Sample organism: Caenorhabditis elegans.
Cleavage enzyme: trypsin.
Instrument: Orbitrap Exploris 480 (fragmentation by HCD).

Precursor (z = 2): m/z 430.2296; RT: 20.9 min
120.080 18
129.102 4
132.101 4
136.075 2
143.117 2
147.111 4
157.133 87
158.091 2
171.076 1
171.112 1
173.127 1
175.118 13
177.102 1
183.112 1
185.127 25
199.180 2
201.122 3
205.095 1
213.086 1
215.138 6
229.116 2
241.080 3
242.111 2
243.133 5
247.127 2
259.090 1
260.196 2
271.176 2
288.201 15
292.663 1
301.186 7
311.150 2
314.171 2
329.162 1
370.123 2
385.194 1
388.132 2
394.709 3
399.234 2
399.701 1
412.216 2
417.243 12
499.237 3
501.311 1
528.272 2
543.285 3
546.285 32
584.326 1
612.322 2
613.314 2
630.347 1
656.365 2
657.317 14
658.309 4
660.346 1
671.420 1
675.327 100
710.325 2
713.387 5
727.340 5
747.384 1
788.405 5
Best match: ALEEELR
Reliability: 0.99
Elemental formula: C36H62N10O14
Theoretical neutral mass: 858.4447 Da
Mass error: -0.1 ppm
Explained intensity: 76%
Bond coverage: 6 of 6
From protein: Lysosome-Related Organelle protein (lro-1, Q23179)
Residues: 38-44
Species: Caenorhabditis elegans
Precursor neutral mass: 858.445 Da
Order not fixed by the main ion series: none
Peak identities:
y5 675.327
a2 157.133
y4 546.285
b2 185.127
y2 288.201
y5-H2O 657.317
y1 175.118
y3 417.243
internal LE-CO 215.138
y6 788.405
internal LE 243.133
y6^2 394.709
internal EE-H2O 241.080
y2-NH3 271.176
internal EEE-H2O 370.123
y1-NH3 158.091
y4-H2O 528.272
b3 314.171
internal EEE 388.132
y3-H2O 399.234
internal EE 259.090
y5-H2O^2 329.162